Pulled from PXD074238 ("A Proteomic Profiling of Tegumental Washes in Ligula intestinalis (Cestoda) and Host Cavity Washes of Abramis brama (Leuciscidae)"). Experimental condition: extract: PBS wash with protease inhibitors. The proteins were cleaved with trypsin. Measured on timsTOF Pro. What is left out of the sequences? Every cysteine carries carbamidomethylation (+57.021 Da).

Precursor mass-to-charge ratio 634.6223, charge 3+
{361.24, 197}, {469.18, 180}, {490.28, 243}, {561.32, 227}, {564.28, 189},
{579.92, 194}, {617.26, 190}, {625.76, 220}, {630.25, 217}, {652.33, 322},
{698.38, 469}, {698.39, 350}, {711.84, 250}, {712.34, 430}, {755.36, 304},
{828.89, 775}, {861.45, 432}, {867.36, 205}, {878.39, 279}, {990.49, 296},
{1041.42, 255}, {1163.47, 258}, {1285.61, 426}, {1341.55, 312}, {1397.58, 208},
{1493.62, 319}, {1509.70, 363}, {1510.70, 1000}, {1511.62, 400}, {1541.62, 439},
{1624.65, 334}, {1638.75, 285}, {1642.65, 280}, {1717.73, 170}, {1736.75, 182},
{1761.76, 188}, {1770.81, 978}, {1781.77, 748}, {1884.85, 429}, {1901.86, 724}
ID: unknown